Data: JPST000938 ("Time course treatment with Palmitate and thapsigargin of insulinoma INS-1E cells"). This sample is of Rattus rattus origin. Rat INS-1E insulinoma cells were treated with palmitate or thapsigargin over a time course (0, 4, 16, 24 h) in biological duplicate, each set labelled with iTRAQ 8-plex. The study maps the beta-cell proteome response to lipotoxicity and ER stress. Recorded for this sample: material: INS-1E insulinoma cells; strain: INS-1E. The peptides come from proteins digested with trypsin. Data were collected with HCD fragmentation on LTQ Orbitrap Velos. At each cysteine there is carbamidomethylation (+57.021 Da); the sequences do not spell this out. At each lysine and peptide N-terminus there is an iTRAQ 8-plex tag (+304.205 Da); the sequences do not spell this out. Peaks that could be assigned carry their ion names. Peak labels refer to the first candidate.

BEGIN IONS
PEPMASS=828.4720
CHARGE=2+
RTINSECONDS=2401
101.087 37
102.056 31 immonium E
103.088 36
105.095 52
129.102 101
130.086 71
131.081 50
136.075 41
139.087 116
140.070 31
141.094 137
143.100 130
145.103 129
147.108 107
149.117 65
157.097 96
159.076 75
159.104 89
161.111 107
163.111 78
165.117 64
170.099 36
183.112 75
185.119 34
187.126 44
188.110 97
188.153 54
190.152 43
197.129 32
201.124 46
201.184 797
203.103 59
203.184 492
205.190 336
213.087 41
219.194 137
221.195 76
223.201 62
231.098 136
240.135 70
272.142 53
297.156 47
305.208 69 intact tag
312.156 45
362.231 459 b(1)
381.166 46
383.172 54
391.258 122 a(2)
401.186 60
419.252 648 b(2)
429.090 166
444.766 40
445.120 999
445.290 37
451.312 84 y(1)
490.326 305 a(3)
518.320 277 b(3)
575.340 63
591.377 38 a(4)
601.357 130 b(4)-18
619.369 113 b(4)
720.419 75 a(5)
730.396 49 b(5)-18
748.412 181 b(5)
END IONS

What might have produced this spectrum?
GGVTEISAADK, probability 0.99

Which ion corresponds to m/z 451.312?
Peak at m/z 451.312, assigned y(1): the last residue (K), charge 1+.

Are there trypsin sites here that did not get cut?
No site was missed.

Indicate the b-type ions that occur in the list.
b1, b2, b3, b4 and b5.

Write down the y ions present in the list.
y1.